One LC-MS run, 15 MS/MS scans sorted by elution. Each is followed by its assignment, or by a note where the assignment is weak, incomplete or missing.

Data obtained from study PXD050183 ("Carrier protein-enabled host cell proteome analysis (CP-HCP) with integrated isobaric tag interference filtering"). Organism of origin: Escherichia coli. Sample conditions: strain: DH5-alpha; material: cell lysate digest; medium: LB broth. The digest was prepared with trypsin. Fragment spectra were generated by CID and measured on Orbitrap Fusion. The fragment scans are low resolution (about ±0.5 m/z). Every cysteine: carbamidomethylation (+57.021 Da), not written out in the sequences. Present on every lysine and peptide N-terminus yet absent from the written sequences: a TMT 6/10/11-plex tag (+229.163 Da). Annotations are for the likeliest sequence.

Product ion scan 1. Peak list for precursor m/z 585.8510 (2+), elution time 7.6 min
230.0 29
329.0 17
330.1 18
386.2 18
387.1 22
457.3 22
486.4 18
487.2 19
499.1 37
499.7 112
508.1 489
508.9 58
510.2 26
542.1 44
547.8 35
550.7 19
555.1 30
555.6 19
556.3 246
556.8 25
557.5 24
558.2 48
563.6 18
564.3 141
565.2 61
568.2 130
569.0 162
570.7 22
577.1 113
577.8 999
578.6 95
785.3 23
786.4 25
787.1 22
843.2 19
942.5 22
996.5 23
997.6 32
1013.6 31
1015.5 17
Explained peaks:
386.2 y3+
542.1 y4+
457.3 b2+
558.2 b3+
785.3 b5+
996.5 b7+
577.8 p-NH3++
Sequence: VQTARPNR (fairly confident, 90%)

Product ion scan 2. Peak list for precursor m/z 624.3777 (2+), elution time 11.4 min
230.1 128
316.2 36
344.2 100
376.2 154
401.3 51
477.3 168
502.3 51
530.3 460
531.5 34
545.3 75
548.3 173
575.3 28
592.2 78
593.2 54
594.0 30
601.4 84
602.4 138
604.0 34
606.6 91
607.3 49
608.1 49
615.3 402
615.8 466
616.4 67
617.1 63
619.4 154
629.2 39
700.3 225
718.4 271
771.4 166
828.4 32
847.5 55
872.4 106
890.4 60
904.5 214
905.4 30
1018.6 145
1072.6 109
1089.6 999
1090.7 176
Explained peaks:
376.2 y1+
477.3 y2+
548.3 y3+
619.4 y4+
718.4 y5+
847.5 y6+
904.5 y7+
344.2 b1+
401.3 b2+
530.3 b3+
629.2 b4+
700.3 b5+
771.4 b6+
872.4 b7+
602.4 y4-NH3+
316.2 a1+
502.3 a3+
601.4 y4-H2O+ or a4+
615.8 p-H2O++
905.4 y7+ isotope
Sequence: NGEVAATK (confident, 99%)

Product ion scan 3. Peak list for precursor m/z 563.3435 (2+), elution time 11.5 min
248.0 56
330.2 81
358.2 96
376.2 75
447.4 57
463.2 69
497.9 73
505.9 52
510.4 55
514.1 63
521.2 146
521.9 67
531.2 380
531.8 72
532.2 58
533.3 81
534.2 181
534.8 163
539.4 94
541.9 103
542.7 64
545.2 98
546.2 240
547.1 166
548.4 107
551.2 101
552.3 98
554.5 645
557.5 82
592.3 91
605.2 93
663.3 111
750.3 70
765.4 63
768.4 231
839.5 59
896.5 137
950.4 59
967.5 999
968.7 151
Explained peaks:
376.2 y1+
463.2 y2+
534.2 y3+
605.2 y4+
768.4 y5+
839.5 y6+
358.2 b2+
521.2 b3+
592.3 b4+
663.3 b5+
330.2 a2+
554.5 p-H2O++
Sequence: GAYAASK (confident, 99%)

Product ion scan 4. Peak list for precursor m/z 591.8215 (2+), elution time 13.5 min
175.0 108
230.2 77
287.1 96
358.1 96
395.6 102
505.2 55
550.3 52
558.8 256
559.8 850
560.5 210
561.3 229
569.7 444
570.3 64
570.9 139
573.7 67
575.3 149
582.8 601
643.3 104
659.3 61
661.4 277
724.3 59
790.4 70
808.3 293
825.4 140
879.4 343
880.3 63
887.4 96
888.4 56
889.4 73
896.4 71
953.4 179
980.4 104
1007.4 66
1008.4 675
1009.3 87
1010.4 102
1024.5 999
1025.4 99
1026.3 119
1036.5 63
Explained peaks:
175.0 y1+
724.3 y6+
825.4 y7+
896.4 y8+
287.1 b1+
661.4 b5+
808.3 b6+
879.4 b7+
1008.4 b8+
505.2 y4-NH3+
643.3 b5-H2O+
790.4 b6-H2O+
980.4 a8+
358.1 b2+ or y3-NH3+
582.8 p-H2O++
880.3 b7+ isotope
1009.3 b8+ isotope
Sequence: GATTTFAER (confident, 99%)

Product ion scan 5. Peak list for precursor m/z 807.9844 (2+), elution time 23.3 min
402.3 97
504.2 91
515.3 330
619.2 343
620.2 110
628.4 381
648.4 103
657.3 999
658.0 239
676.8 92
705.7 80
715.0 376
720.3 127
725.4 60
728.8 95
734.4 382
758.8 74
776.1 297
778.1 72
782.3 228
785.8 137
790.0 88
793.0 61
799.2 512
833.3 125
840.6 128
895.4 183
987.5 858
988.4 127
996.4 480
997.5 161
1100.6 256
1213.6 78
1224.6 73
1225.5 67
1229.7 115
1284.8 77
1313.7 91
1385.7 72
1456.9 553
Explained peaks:
833.3 y5+
987.5 y7+
1100.6 y8+
1213.6 y9+
1284.8 y10+
402.3 b2+
515.3 b3+
628.4 b4+
725.4 b5+
782.3 b6+
676.8 b9++
734.4 b10++
799.2 p-H2O++
988.4 y7+ isotope
Sequence: TAIIPGNVKDE (confident, 99%)

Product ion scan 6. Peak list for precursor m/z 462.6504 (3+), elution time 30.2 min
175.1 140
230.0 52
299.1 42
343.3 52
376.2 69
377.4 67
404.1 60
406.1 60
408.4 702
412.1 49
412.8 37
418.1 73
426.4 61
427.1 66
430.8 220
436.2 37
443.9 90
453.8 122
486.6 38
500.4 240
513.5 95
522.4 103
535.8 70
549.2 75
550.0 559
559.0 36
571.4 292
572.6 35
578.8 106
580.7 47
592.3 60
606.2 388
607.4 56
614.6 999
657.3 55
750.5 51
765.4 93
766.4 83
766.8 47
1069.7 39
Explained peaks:
175.1 y1+
571.4 y5+
522.4 y7++
343.3 b1+
408.4 b3++
443.9 b4++
550.0 b6++
606.2 b7++
513.5 y7-H2O++
500.4 y4+ or b5++
572.6 y5+ isotope
Sequence: LKDALVLR (confident, 98%)

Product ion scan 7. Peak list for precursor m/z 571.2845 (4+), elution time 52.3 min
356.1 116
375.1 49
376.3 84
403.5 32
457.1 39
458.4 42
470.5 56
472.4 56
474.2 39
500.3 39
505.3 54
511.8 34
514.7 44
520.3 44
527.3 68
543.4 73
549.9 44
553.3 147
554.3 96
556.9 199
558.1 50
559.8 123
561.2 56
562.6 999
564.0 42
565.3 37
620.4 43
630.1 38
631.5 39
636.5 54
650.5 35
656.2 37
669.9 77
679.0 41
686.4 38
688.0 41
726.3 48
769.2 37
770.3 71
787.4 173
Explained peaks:
376.3 y1+
505.3 y2+
562.6 y3+
556.9 b8-H2O++
Sequence: NTYGTGCFMLMNTGEK (fairly confident, 90%)

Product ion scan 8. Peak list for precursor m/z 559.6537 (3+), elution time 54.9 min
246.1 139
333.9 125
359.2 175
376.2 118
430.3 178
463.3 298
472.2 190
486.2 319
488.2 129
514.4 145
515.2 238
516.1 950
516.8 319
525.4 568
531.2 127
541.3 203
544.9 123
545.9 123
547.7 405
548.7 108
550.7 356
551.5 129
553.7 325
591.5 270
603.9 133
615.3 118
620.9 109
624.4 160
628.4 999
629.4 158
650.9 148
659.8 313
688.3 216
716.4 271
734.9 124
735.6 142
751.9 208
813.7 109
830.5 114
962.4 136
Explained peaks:
246.1 y2+
359.2 y3+
430.3 y4+
688.3 y6+
525.4 y9++
515.2 b3+
628.4 b4+
624.4 b9++
659.8 b10++
716.4 b11++
751.9 b12++
541.3 y5-H2O+
486.2 b7-H2O++
615.3 b9-H2O++
650.9 b10-H2O++
553.7 p-H2O+++
629.4 b4+ isotope
Sequence: LATLPTYEEAIAR (confident, 99%)

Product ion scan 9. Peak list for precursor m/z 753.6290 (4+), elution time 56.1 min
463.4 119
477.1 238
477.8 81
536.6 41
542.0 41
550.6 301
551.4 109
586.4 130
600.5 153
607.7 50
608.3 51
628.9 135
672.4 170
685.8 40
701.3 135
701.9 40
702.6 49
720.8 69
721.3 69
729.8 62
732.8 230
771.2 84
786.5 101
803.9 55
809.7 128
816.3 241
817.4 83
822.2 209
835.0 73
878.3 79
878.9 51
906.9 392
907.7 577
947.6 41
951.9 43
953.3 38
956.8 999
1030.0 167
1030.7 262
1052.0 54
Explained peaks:
672.4 y11++
729.8 y12++
786.5 y13++
822.2 y14++
878.3 y15++
906.9 y16++
1030.0 y18++
732.8 y19+++
771.2 y20+++
586.4 b4+
701.3 b5+
816.3 b6+
953.3 b7+
477.1 b7++
600.5 b9++
628.9 b10++
835.0 b14++
550.6 b8++ or y9++
956.8 b16++ or y17++
817.4 b6+ isotope
Sequence: GLADDDHFVGLAIDEDRQPELTAER (confident, 99%)

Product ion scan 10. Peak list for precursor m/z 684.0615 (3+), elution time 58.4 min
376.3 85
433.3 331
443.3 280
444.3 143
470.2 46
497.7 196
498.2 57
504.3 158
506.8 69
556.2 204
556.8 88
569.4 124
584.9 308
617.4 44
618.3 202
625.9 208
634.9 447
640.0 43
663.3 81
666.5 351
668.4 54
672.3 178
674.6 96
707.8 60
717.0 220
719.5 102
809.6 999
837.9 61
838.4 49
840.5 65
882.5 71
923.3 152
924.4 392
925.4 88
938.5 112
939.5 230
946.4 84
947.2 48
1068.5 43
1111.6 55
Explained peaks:
376.3 y1+
433.3 y2+
504.3 y3+
618.3 y4+
719.5 y5+
882.5 y6+
939.5 y7+
470.2 y7++
506.8 b8++
1111.6 b9+
556.2 b9++
584.9 b10++
666.5 b11++
717.0 b12++
809.6 b14++
837.9 b15++
707.8 b12-H2O++
Sequence: ADVPTVSLVGYTNAGK (fairly confident, 90%)

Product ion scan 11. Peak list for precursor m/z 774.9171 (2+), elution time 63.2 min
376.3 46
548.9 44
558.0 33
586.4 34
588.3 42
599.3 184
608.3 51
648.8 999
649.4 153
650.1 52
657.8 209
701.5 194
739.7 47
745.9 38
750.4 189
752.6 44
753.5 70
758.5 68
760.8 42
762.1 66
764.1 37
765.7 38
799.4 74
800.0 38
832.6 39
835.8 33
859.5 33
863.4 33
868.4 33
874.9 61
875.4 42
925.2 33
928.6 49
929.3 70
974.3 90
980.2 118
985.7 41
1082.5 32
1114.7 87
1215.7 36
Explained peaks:
750.4 y7+
863.4 y8+
799.4 b5+
928.6 b6+
1114.7 b8+
1215.7 b9+
Sequence: EDVIIESVTVSE (fairly confident, 90%)

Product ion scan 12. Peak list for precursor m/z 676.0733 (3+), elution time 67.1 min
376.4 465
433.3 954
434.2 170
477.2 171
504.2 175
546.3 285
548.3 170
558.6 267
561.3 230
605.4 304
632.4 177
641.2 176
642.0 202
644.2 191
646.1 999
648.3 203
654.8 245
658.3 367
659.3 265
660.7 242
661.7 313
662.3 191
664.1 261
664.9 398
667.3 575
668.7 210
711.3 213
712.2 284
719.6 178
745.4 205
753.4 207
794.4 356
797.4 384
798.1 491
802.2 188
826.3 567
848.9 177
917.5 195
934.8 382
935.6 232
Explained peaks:
376.4 y1+
433.3 y2+
504.2 y3+
561.3 y4+
648.3 y5+
745.4 y6+
917.5 y8+
848.9 y16++
797.4 b15++
826.3 b16++
632.4 b11-H2O++
434.2 y2+ isotope
Sequence: TAIAPVITIDGPSGAGK (confident, 99%)

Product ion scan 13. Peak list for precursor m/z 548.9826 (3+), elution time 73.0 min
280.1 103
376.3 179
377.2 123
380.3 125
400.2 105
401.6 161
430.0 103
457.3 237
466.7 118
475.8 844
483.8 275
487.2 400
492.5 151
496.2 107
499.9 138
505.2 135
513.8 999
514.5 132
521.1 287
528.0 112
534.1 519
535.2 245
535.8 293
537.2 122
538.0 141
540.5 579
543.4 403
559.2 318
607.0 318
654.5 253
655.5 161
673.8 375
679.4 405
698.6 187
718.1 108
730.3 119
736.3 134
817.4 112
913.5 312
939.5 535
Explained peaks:
559.2 y5+
280.1 y5++
496.2 y9++
654.5 b4+
430.0 b6++
736.3 b12++
487.2 b7++ or y9-H2O++
Sequence: LVVLFGNNPGETR (tentative, 60%)

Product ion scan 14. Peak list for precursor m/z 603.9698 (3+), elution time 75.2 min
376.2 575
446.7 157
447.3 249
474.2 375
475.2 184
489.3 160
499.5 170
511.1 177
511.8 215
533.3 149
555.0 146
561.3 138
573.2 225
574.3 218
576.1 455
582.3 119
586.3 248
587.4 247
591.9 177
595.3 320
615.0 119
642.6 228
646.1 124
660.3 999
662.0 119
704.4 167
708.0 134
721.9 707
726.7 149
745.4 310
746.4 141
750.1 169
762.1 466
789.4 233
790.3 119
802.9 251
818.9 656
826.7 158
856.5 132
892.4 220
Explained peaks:
474.2 y4+
573.2 y5+
660.3 y6+
789.4 y7+
533.3 y9++
745.4 b5+
892.4 b6+
511.1 b7++
576.1 b8++
762.1 b12++
818.9 b13++
746.4 b5+ isotope
790.3 y7+ isotope
Sequence: MSPEAFEESVDAIR (fairly confident, 90%)

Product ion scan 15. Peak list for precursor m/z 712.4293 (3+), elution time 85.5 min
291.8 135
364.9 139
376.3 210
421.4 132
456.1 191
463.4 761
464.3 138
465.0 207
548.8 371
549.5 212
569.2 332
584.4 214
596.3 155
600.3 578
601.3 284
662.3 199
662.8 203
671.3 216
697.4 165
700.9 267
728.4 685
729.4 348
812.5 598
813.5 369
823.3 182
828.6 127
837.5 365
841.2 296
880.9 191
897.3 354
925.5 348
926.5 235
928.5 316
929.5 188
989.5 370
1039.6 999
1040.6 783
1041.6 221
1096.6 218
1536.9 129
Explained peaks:
376.3 y1+
463.4 y2+
600.3 y3+
671.3 y4+
728.4 y5+
364.9 y5++
421.4 y6++
928.5 y7+
465.0 y7++
1096.6 y9+
548.8 y9++
662.8 y11++
897.3 y15++
584.4 b3+
697.4 b4+
812.5 b5+
925.5 b6+
1039.6 b7+
569.2 b8++
837.5 b14++
880.9 b15++
464.3 y2+ isotope
601.3 y3+ isotope
729.4 y5+ isotope
813.5 b5+ isotope
926.5 b6+ isotope
929.5 y7+ isotope
1040.6 b7+ isotope
Sequence: IIQIDINPASIGAHSK (confident, 99%)